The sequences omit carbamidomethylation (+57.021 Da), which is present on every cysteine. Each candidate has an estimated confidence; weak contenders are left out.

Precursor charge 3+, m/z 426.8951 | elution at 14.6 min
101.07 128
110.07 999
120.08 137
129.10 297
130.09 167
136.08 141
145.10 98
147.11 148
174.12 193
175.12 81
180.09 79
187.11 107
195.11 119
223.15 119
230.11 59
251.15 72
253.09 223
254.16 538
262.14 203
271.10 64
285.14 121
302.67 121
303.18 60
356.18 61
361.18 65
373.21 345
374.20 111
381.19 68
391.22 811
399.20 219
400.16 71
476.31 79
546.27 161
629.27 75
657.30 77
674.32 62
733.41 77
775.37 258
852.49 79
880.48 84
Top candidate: RPHITQFHDK
Match confidence: 0.99
Modifications: none
Intensity explained: 82%
Cleavages seen: 8 of 9
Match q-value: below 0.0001
Protein: 60S ribosomal protein L18a (A0A068Y5B4)
Protein positions: 139-148
Taxon: Echinococcus multilocularis
Precursor neutral mass: 1277.663 Da
Residues whose order the peaks leave open: R1-P2
Peak identities:
101.07 128 imm. Q
110.07 999 imm. H
120.08 137 imm. F
129.10 297 y1-H2O
130.09 167 y1-NH3
136.08 141 ?
145.10 98 ?
147.11 148 y1
174.12 193 ?
175.12 81 ?
180.09 79 ?
187.11 107 b3-H2O²⁺
195.11 119 ?
223.15 119 HI-CO internal
230.11 59 TQ internal
251.15 72 HI internal
253.09 223 HD internal
254.16 538 b2
262.14 203 y2
271.10 64 ?
285.14 121 FH internal
302.67 121 ?
303.18 60 b5²⁺
356.18 61 ?
361.18 65 ?
373.21 345 b3-H2O
374.20 111 ?
381.19 68 y3-H2O
391.22 811 b3
399.20 219 y3
400.16 71 FHD internal
476.31 79 ?
546.27 161 y4
629.27 75 ?
657.30 77 y5-NH3
674.32 62 y5
733.41 77 b6
775.37 258 y6
852.49 79 a7
880.48 84 b7

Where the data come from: Species sampled: Echinococcus multilocularis. Sample details: material: metacestode vesicle tissue; method: nanoLC C18, Q Exactive, data-dependent label-free. Digested with trypsin. Fragmentation used: HCD.